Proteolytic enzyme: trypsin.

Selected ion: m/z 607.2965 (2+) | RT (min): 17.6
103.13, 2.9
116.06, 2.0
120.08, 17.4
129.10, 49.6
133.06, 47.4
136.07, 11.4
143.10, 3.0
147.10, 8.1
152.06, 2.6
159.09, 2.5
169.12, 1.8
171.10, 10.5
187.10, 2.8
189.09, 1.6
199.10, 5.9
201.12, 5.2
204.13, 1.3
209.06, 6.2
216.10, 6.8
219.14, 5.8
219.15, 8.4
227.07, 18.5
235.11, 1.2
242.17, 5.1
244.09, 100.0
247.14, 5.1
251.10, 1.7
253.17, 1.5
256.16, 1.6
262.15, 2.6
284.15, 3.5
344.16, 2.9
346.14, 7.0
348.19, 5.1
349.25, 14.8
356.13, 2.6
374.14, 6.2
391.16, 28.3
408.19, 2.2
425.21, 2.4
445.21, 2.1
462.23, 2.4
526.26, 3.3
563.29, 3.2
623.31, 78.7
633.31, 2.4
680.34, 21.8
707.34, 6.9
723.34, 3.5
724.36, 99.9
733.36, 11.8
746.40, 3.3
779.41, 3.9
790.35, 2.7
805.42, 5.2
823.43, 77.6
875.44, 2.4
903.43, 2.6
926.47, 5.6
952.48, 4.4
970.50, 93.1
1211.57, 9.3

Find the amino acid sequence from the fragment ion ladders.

The precursor m/z of 607.2965 at charge 2+ translates to a neutral mass of 1212.578 Da.

y ladder (C-terminus first), start = water + proton (19.018):
y2 262.15: +243.13 = a gap (could be D + K, or R + S, in either order)
y3 425.21: +163.06 = Y
y4 526.26: +101.05 = T
y5 623.31: +97.05 = P
y6 724.36: +101.05 = T
y7 823.43: +99.07 = V
y8 970.50: +147.07 = F
MH+ minus the last y ion: 243.09 = a gap (could be D + Q, or E + N, or G + W, in either order)

Stepping through the b ions from the N-terminus, beginning from a proton (1.007):
b2 244.09: +243.08 = a gap (could be D + Q, or E + N, or G + W, in either order)
b3 391.16: +147.07 = F

Reading, N- to C-terminus: <gap 243.08>FVTPTY<gap 243.13> (unresolved stretches are given as masses).

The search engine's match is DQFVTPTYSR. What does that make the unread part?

243.08 Da is DQ, whose residues add up to 243.086.
243.13 Da is SR, whose residues add up to 243.133.
Total: 1212.578 Da calculated, 1212.578 Da from the precursor.

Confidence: 99%
Ions assigned: 120.08 -> immonium F; 136.07 -> immonium Y; 201.12 -> int(VT); 216.10 -> a2; 227.07 -> b2-NH3; 244.09 -> b2; 262.15 -> y2; 348.19 -> int(FVT); 391.16 -> b3; 408.19 -> y3-NH3; 425.21 -> y3; 526.26 -> y4; 623.31 -> y5; 707.34 -> y6-NH3; 724.36 -> y6; 805.42 -> y7-H2O; 823.43 -> y7; 952.48 -> y8-H2O; 970.50 -> y8